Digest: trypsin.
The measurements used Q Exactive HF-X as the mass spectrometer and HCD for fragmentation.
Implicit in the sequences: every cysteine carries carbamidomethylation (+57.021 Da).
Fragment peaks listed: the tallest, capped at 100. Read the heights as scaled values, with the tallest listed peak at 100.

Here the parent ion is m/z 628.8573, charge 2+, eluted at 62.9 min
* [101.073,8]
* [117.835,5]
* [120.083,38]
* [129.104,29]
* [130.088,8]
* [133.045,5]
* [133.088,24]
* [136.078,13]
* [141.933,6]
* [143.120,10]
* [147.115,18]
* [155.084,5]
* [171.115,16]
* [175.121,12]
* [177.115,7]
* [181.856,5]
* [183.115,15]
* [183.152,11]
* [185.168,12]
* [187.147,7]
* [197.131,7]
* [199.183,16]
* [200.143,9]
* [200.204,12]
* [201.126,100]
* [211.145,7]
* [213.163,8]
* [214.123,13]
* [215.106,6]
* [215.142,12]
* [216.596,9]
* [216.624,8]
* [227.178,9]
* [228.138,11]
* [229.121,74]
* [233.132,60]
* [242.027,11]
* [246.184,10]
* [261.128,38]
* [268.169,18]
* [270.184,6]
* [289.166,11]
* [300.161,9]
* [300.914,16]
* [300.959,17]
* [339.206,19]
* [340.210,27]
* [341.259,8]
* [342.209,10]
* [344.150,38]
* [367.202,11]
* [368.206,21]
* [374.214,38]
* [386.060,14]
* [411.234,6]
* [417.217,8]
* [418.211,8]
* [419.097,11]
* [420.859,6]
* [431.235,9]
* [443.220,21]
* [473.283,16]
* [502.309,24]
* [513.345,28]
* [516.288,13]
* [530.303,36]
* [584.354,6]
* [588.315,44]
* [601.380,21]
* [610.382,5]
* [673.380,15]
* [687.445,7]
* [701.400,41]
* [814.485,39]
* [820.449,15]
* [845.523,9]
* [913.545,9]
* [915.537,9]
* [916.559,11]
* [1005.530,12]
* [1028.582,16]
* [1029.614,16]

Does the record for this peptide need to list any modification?
Yes; deamidation on N1.

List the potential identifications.
N[Deamidated]LDVILGLENR
Probability correct: 98%

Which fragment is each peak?
y1 +R 175.121, y2 +N 289.166, y3 +E 418.211, y5 +GL 588.315, y6 +L 701.400, y7 +I 814.485, y8 +V 913.545, y9 +D 1028.582, b2 +N[Deamidated]L 229.121, b3 +D 344.150, b4 +V 443.220, a2 201.126, int GLE 300.161

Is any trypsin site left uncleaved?
The peptide contains none.